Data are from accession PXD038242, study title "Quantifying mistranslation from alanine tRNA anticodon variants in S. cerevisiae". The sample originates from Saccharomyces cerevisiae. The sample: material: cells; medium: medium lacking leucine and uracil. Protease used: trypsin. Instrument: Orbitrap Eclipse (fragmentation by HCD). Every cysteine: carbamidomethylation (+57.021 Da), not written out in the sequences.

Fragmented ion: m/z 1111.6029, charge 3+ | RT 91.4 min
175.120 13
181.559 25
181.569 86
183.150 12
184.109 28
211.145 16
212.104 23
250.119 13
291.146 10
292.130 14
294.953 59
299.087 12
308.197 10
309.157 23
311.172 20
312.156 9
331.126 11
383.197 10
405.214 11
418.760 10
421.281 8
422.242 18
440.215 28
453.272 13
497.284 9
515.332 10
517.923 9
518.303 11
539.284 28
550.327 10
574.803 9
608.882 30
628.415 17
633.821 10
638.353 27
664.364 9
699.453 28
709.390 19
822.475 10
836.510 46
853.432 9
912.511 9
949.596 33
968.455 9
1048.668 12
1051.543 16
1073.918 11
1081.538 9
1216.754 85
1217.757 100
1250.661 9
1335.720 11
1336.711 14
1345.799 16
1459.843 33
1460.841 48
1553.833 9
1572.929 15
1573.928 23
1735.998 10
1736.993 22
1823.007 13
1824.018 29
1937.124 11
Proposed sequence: NPPILESTDDLTTLSYLNEPAVLHAIK(ac)K(ac)R
Est. probability: 90%
Not ruled out: none found
Elemental formula: C149H242N38O48 | Explained intensity: 58% | Backbone bonds with an ion: 17 of 28
Fragment ions: y1 at 175.12 | a2 at 184.11 | b2 at 212.10 | b3-18 at 291.15 | b3-17 at 292.13 | internal PPI at 308.20 | b3 at 309.16 | b4-17 at 405.21 | y6^2 at 418.76 | internal PPIL at 421.28 | b4 at 422.24 | internal PILE at 453.27 | y3 at 515.33 | b5-17 at 518.30 | internal PPILE at 550.33 | y10^2 at 608.88 | y4 at 628.42 | b6 at 664.36 | y5 at 699.45 | y6 at 836.51 | y7 at 949.60 | y8 at 1048.67 | y10 at 1216.75 | y10+i at 1217.76 | y11 at 1345.80 | y12 at 1459.84 | y12+i at 1460.84 | y13 at 1572.93 | y13+i at 1573.93 | y14 at 1736.00 | y15 at 1823.01 | y15+i at 1824.02